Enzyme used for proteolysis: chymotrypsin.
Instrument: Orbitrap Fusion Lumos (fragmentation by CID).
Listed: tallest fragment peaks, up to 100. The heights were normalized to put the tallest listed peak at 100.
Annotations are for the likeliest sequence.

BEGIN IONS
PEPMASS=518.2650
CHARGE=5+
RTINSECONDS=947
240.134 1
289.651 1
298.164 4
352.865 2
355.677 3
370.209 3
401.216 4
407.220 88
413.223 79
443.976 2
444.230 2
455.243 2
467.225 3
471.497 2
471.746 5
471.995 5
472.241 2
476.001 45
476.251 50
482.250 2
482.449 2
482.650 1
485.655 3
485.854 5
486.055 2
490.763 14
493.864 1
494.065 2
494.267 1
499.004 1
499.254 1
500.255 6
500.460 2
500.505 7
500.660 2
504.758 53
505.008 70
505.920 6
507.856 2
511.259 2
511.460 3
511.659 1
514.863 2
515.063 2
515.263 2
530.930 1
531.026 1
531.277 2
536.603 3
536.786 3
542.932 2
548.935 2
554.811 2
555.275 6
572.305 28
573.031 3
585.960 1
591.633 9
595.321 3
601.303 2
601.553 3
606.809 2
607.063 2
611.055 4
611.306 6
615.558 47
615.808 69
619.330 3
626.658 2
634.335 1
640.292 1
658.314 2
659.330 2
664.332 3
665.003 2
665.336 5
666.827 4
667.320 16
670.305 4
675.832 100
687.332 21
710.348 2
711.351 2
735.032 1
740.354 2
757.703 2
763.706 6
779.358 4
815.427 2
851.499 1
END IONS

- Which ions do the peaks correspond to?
  467.225: y3
595.321: y4
298.164: y4^2
710.348: y5
355.677: y5^2
455.243: y7^2
490.763: y8^2
554.811: y9^2
370.209: y9^3
619.330: y10^2
413.223: y10^3
505.920: y12^3
548.935: y13^3
591.633: y14^3
634.335: y15^3
763.706: y19^3
572.305: b6
687.332: b7
815.427: b8
536.786: b10^2
675.832: b12^2
740.354: b13^2
536.603: b14^3
626.658: b17^3
665.003: b18^3
289.651: y4-NH3^2
482.250: y8-NH3^2
555.275: b6-NH3
670.305: b7-NH3
666.827: b12-H2O^2
667.320: b12-NH3^2
514.863: precursor-NH3^5
515.063: precursor-NH3^5+i
515.263: precursor-NH3^5+2i
665.336: b18^3+i

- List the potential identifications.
  KGLSADDKKEYDEKAAKDKERY, probability 0.99

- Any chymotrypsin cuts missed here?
  missed=2; after L3 and Y11.

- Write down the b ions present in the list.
  b6, b7, b8, b10, b12, b13, b14, b17 and b18.